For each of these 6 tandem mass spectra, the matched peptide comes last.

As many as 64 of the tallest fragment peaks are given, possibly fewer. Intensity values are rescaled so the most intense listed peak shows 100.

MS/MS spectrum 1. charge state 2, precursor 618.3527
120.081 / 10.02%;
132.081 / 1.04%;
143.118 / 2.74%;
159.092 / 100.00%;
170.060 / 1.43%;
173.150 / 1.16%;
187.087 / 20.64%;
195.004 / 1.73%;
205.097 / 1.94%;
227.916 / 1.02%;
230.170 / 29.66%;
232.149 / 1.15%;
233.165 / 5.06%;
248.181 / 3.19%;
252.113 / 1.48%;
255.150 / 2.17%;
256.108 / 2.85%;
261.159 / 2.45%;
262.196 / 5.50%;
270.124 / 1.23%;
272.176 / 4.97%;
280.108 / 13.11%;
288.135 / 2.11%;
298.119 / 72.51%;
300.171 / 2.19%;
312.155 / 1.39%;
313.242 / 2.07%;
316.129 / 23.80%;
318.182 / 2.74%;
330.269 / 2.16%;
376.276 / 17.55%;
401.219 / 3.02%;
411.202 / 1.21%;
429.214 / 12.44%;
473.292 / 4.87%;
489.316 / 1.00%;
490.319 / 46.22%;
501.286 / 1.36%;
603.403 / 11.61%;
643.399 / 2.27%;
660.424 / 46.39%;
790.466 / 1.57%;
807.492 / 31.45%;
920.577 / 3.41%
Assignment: (ac)-SWLFGINK(tmt) - 99%
Bond coverage: 6 of 7
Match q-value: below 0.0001
Matched peaks:
120.081 / 10.02% <immonium F>;
132.081 / 1.04% <?>;
143.118 / 2.74% <?>;
159.092 / 100.00% <immonium W>;
170.060 / 1.43% <?>;
173.150 / 1.16% <?>;
187.087 / 20.64% <?>;
195.004 / 1.73% <?>;
205.097 / 1.94% <internal-FG>;
227.916 / 1.02% <?>;
230.170 / 29.66% <tag ion>;
232.149 / 1.15% <?>;
233.165 / 5.06% <internal-LF-CO>;
248.181 / 3.19% <?>;
252.113 / 1.48% <?>;
255.150 / 2.17% <?>;
256.108 / 2.85% <?>;
261.159 / 2.45% <internal-LF>;
262.196 / 5.50% <?>;
270.124 / 1.23% <?>;
272.176 / 4.97% <internal-WL-CO>;
280.108 / 13.11% <?>;
288.135 / 2.11% <a2>;
298.119 / 72.51% <b2-H2O>;
300.171 / 2.19% <internal-WL>;
312.155 / 1.39% <?>;
313.242 / 2.07% <?>;
316.129 / 23.80% <b2>;
318.182 / 2.74% <internal-LFG>;
330.269 / 2.16% <?>;
376.276 / 17.55% <y1>;
401.219 / 3.02% <a3>;
411.202 / 1.21% <b3-H2O>;
429.214 / 12.44% <b3>;
473.292 / 4.87% <y2-NH3>;
489.316 / 1.00% <?>;
490.319 / 46.22% <y2>;
501.286 / 1.36% <?>;
603.403 / 11.61% <y3>;
643.399 / 2.27% <y4-NH3>;
660.424 / 46.39% <y4>;
790.466 / 1.57% <y5-NH3>;
807.492 / 31.45% <y5>;
920.577 / 3.41% <y6>

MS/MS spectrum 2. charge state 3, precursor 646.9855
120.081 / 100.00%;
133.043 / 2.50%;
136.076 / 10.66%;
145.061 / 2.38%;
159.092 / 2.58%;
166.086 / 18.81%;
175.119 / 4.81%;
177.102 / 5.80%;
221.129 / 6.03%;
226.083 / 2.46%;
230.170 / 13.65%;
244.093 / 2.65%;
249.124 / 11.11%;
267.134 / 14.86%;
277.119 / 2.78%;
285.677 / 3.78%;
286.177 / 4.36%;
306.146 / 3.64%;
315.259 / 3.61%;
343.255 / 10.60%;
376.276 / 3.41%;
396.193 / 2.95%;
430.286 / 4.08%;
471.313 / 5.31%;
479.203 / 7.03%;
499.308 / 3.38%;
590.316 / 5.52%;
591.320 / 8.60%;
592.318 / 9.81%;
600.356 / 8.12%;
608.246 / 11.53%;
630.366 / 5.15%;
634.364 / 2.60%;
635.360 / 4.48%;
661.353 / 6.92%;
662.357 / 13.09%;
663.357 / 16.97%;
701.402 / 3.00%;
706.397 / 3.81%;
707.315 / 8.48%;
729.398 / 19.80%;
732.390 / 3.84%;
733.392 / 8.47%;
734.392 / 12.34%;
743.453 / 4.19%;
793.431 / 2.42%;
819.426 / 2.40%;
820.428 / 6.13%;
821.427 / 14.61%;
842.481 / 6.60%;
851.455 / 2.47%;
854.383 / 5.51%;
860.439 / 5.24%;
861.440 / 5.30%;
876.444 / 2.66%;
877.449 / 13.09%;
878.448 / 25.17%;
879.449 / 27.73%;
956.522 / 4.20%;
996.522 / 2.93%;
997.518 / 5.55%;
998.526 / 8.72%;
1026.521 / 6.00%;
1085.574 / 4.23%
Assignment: (tmt)-LQEELNEFVESGC(cam)R - 99%
Bond coverage: 11 of 13
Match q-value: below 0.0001
Matched peaks:
120.081 / 100.00% <immonium F>;
133.043 / 2.50% <immonium C(cam)>;
136.076 / 10.66% <?>;
145.061 / 2.38% <?>;
159.092 / 2.58% <?>;
166.086 / 18.81% <?>;
175.119 / 4.81% <y1>;
177.102 / 5.80% <?>;
221.129 / 6.03% <?>;
226.083 / 2.46% <?>;
230.170 / 13.65% <tag ion>;
244.093 / 2.65% <?>;
249.124 / 11.11% <?>;
267.134 / 14.86% <?>;
277.119 / 2.78% <?>;
285.677 / 3.78% <?>;
286.177 / 4.36% <?>;
306.146 / 3.64% <?>;
315.259 / 3.61% <a1>;
343.255 / 10.60% <b1>;
376.276 / 3.41% <?>;
396.193 / 2.95% <?>;
430.286 / 4.08% <?>;
471.313 / 5.31% <b2>;
479.203 / 7.03% <y4>;
499.308 / 3.38% <?>;
590.316 / 5.52% <?>;
591.320 / 8.60% <?>;
592.318 / 9.81% <?>;
600.356 / 8.12% <b3>;
608.246 / 11.53% <y5>;
630.366 / 5.15% <?>;
634.364 / 2.60% <?>;
635.360 / 4.48% <?>;
661.353 / 6.92% <?>;
662.357 / 13.09% <?>;
663.357 / 16.97% <?>;
701.402 / 3.00% <a4>;
706.397 / 3.81% <?>;
707.315 / 8.48% <y6>;
729.398 / 19.80% <b4>;
732.390 / 3.84% <?>;
733.392 / 8.47% <?>;
734.392 / 12.34% <?>;
743.453 / 4.19% <?>;
793.431 / 2.42% <?>;
819.426 / 2.40% <?>;
820.428 / 6.13% <?>;
821.427 / 14.61% <?>;
842.481 / 6.60% <b5>;
851.455 / 2.47% <?>;
854.383 / 5.51% <y7>;
860.439 / 5.24% <?>;
861.440 / 5.30% <?>;
876.444 / 2.66% <?>;
877.449 / 13.09% <?>;
878.448 / 25.17% <?>;
879.449 / 27.73% <?>;
956.522 / 4.20% <b6>;
996.522 / 2.93% <?>;
997.518 / 5.55% <?>;
998.526 / 8.72% <?>;
1026.521 / 6.00% <?>;
1085.574 / 4.23% <b7>

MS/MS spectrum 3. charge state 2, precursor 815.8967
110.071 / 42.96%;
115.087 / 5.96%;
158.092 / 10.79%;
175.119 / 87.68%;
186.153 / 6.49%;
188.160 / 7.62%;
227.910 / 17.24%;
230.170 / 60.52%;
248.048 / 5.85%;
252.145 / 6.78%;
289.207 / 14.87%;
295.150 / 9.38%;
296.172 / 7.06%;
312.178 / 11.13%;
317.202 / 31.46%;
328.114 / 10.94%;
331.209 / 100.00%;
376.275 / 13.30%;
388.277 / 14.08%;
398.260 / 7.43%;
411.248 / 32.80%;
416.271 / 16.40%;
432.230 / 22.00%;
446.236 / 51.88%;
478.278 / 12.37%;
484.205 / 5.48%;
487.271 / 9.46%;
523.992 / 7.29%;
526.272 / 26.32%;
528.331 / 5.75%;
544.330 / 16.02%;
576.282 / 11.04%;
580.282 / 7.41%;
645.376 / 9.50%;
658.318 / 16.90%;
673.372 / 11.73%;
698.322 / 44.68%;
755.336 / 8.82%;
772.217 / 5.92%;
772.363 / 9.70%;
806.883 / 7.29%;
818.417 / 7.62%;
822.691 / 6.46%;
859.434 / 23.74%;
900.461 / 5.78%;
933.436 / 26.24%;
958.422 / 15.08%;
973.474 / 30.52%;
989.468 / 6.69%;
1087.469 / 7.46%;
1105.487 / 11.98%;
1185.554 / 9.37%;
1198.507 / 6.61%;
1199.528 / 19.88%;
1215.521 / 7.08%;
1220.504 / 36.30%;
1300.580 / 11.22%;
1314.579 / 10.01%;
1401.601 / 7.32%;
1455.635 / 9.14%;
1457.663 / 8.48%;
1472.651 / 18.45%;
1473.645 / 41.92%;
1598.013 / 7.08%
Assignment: (tmt)-SVQEGENPDDGVR - 99%
Bond coverage: 9 of 12
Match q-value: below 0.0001
Matched peaks:
110.071 / 42.96% <?>;
115.087 / 5.96% <?>;
158.092 / 10.79% <y1-NH3>;
175.119 / 87.68% <y1>;
186.153 / 6.49% <?>;
188.160 / 7.62% <?>;
227.910 / 17.24% <?>;
230.170 / 60.52% <tag ion>;
248.048 / 5.85% <?>;
252.145 / 6.78% <?>;
289.207 / 14.87% <a1>;
295.150 / 9.38% <?>;
296.172 / 7.06% <?>;
312.178 / 11.13% <?>;
317.202 / 31.46% <b1>;
328.114 / 10.94% <internal-PDD>;
331.209 / 100.00% <y3>;
376.275 / 13.30% <?>;
388.277 / 14.08% <a2>;
398.260 / 7.43% <b2-H2O>;
411.248 / 32.80% <?>;
416.271 / 16.40% <b2>;
432.230 / 22.00% <?>;
446.236 / 51.88% <y4>;
478.278 / 12.37% <?>;
484.205 / 5.48% <internal-PDDGV>;
487.271 / 9.46% <?>;
523.992 / 7.29% <?>;
526.272 / 26.32% <?>;
528.331 / 5.75% <?>;
544.330 / 16.02% <b3>;
576.282 / 11.04% <?>;
580.282 / 7.41% <?>;
645.376 / 9.50% <a4>;
658.318 / 16.90% <y6>;
673.372 / 11.73% <b4>;
698.322 / 44.68% <?>;
755.336 / 8.82% <y7-NH3>;
772.217 / 5.92% <?>;
772.363 / 9.70% <y7>;
806.883 / 7.29% <precursor-H2O^2>;
818.417 / 7.62% <?>;
822.691 / 6.46% <?>;
859.434 / 23.74% <b6>;
900.461 / 5.78% <?>;
933.436 / 26.24% <?>;
958.422 / 15.08% <y9>;
973.474 / 30.52% <b7>;
989.468 / 6.69% <?>;
1087.469 / 7.46% <y10>;
1105.487 / 11.98% <?>;
1185.554 / 9.37% <b9>;
1198.507 / 6.61% <y11-NH3>;
1199.528 / 19.88% <?>;
1215.521 / 7.08% <y11>;
1220.504 / 36.30% <?>;
1300.580 / 11.22% <b10>;
1314.579 / 10.01% <y12>;
1401.601 / 7.32% <?>;
1455.635 / 9.14% <?>;
1457.663 / 8.48% <?>;
1472.651 / 18.45% <?>;
1473.645 / 41.92% <?>;
1598.013 / 7.08% <?>

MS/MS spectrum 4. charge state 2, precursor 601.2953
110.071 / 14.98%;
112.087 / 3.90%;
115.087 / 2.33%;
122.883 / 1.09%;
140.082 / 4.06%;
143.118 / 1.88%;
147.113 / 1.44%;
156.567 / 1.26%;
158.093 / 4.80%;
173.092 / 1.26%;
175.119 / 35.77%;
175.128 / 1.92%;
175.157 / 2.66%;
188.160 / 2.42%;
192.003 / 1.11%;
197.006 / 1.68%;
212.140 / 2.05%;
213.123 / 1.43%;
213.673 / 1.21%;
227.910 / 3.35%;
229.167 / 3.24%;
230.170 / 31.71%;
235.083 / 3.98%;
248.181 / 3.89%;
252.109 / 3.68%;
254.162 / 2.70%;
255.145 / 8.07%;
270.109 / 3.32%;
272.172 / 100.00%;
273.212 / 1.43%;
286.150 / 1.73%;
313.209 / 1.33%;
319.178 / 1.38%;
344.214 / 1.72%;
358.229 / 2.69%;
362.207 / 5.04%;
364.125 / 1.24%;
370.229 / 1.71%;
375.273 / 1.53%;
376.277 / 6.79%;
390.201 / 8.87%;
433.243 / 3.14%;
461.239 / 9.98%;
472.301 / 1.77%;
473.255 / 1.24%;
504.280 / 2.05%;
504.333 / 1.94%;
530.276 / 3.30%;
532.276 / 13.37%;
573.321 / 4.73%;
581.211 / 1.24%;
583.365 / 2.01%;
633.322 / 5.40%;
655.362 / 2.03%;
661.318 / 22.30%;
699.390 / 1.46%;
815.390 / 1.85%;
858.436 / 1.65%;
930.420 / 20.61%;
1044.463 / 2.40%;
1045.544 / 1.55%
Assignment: (tmt)-C(cam)AAEPGDPR - 99%
Bond coverage: 7 of 8
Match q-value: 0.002
Matched peaks:
110.071 / 14.98% <?>;
112.087 / 3.90% <immonium R-NH3>;
115.087 / 2.33% <?>;
122.883 / 1.09% <?>;
140.082 / 4.06% <?>;
143.118 / 1.88% <?>;
147.113 / 1.44% <?>;
156.567 / 1.26% <?>;
158.093 / 4.80% <y1-NH3>;
173.092 / 1.26% <?>;
175.119 / 35.77% <y1>;
175.128 / 1.92% <?>;
175.157 / 2.66% <?>;
188.160 / 2.42% <?>;
192.003 / 1.11% <?>;
197.006 / 1.68% <?>;
212.140 / 2.05% <?>;
213.123 / 1.43% <?>;
213.673 / 1.21% <?>;
227.910 / 3.35% <?>;
229.167 / 3.24% <?>;
230.170 / 31.71% <tag ion>;
235.083 / 3.98% <?>;
248.181 / 3.89% <?>;
252.109 / 3.68% <?>;
254.162 / 2.70% <y2-H2O>;
255.145 / 8.07% <y2-NH3>;
270.109 / 3.32% <internal-PGD>;
272.172 / 100.00% <y2>;
273.212 / 1.43% <?>;
286.150 / 1.73% <?>;
313.209 / 1.33% <?>;
319.178 / 1.38% <?>;
344.214 / 1.72% <?>;
358.229 / 2.69% <?>;
362.207 / 5.04% <a1>;
364.125 / 1.24% <?>;
370.229 / 1.71% <?>;
375.273 / 1.53% <?>;
376.277 / 6.79% <?>;
390.201 / 8.87% <b1>;
433.243 / 3.14% <a2>;
461.239 / 9.98% <b2>;
472.301 / 1.77% <?>;
473.255 / 1.24% <?>;
504.280 / 2.05% <a3>;
504.333 / 1.94% <?>;
530.276 / 3.30% <?>;
532.276 / 13.37% <b3>;
573.321 / 4.73% <?>;
581.211 / 1.24% <?>;
583.365 / 2.01% <?>;
633.322 / 5.40% <a4>;
655.362 / 2.03% <?>;
661.318 / 22.30% <b4>;
699.390 / 1.46% <?>;
815.390 / 1.85% <b6>;
858.436 / 1.65% <?>;
930.420 / 20.61% <b7>;
1044.463 / 2.40% <?>;
1045.544 / 1.55% <?>

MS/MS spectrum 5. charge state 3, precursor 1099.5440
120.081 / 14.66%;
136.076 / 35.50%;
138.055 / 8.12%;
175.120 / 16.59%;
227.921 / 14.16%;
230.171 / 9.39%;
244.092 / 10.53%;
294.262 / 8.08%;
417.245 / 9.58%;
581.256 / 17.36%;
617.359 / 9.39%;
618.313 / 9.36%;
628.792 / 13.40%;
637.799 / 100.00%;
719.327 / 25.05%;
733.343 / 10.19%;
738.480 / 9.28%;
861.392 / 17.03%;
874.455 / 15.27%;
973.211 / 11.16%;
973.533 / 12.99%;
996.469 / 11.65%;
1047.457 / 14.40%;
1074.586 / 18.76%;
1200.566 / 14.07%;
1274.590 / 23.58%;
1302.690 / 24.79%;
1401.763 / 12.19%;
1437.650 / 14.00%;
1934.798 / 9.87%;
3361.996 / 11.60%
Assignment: (tmt)-EMQDQGENLYVVMEVVETVQEVTLER - 99%
Bond coverage: 14 of 25
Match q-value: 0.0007
Matched peaks:
120.081 / 14.66% <?>;
136.076 / 35.50% <immonium Y>;
138.055 / 8.12% <?>;
175.120 / 16.59% <y1>;
227.921 / 14.16% <?>;
230.171 / 9.39% <tag ion>;
244.092 / 10.53% <internal-QD>;
294.262 / 8.08% <?>;
417.245 / 9.58% <y3>;
581.256 / 17.36% <?>;
617.359 / 9.39% <y5>;
618.313 / 9.36% <b3>;
628.792 / 13.40% <?>;
637.799 / 100.00% <?>;
719.327 / 25.05% <?>;
733.343 / 10.19% <b4>;
738.480 / 9.28% <?>;
861.392 / 17.03% <b5>;
874.455 / 15.27% <y7>;
973.211 / 11.16% <?>;
973.533 / 12.99% <y8>;
996.469 / 11.65% <?>;
1047.457 / 14.40% <b7>;
1074.586 / 18.76% <y9>;
1200.566 / 14.07% <?>;
1274.590 / 23.58% <b9>;
1302.690 / 24.79% <y11>;
1401.763 / 12.19% <y12>;
1437.650 / 14.00% <b10>;
1934.798 / 9.87% <?>;
3361.996 / 11.60% <?>

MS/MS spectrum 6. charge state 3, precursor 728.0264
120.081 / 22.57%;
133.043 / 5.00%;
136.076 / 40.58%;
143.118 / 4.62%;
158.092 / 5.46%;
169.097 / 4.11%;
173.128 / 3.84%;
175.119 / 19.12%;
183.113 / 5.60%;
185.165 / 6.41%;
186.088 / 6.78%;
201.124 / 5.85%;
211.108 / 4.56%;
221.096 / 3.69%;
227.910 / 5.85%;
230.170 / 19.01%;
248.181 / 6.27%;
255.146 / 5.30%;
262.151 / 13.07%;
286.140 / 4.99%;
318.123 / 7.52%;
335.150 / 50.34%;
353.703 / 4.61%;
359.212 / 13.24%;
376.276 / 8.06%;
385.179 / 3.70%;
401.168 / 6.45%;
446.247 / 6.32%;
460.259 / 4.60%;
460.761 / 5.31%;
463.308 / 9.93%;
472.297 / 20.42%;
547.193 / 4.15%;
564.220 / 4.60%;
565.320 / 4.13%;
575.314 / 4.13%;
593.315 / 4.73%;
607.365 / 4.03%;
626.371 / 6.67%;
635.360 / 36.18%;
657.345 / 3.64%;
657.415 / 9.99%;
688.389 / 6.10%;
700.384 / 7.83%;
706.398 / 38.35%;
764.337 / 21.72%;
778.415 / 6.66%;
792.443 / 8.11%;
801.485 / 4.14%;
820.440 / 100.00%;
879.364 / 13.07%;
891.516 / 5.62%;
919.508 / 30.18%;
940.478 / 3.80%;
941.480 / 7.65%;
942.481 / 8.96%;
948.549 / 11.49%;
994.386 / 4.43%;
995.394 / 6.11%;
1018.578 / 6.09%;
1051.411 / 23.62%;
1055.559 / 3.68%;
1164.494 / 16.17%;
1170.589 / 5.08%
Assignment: (tmt)-ELYANVVLGDDSLNDC(cam)R - 99%
Bond coverage: 14 of 16
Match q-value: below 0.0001
Matched peaks:
120.081 / 22.57% <?>;
133.043 / 5.00% <immonium C(cam)>;
136.076 / 40.58% <immonium Y>;
143.118 / 4.62% <?>;
158.092 / 5.46% <y1-NH3>;
169.097 / 4.11% <?>;
173.128 / 3.84% <internal-SL-CO>;
175.119 / 19.12% <y1>;
183.113 / 5.60% <internal-SL-H2O>;
185.165 / 6.41% <?>;
186.088 / 6.78% <internal-AN>;
201.124 / 5.85% <internal-SL>;
211.108 / 4.56% <?>;
221.096 / 3.69% <?>;
227.910 / 5.85% <?>;
230.170 / 19.01% <tag ion>;
248.181 / 6.27% <?>;
255.146 / 5.30% <?>;
262.151 / 13.07% <?>;
286.140 / 4.99% <internal-LGD>;
318.123 / 7.52% <y2-NH3>;
335.150 / 50.34% <y2>;
353.703 / 4.61% <?>;
359.212 / 13.24% <b1>;
376.276 / 8.06% <?>;
385.179 / 3.70% <?>;
401.168 / 6.45% <internal-LGDD>;
446.247 / 6.32% <?>;
460.259 / 4.60% <?>;
460.761 / 5.31% <?>;
463.308 / 9.93% <?>;
472.297 / 20.42% <b2>;
547.193 / 4.15% <y4-NH3>;
564.220 / 4.60% <y4>;
565.320 / 4.13% <?>;
575.314 / 4.13% <?>;
593.315 / 4.73% <?>;
607.365 / 4.03% <a3>;
626.371 / 6.67% <?>;
635.360 / 36.18% <b3>;
657.345 / 3.64% <?>;
657.415 / 9.99% <?>;
688.389 / 6.10% <b4-H2O>;
700.384 / 7.83% <?>;
706.398 / 38.35% <b4>;
764.337 / 21.72% <y6>;
778.415 / 6.66% <?>;
792.443 / 8.11% <a5>;
801.485 / 4.14% <?>;
820.440 / 100.00% <b5>;
879.364 / 13.07% <y7>;
891.516 / 5.62% <a6>;
919.508 / 30.18% <b6>;
940.478 / 3.80% <?>;
941.480 / 7.65% <?>;
942.481 / 8.96% <?>;
948.549 / 11.49% <?>;
994.386 / 4.43% <y8>;
995.394 / 6.11% <?>;
1018.578 / 6.09% <b7>;
1051.411 / 23.62% <y9>;
1055.559 / 3.68% <?>;
1164.494 / 16.17% <y10>;
1170.589 / 5.08% <?>

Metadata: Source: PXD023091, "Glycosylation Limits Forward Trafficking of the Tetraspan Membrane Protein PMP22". Species: Homo sapiens. The protease here was trypsin. MS2 fragmentation method: HCD.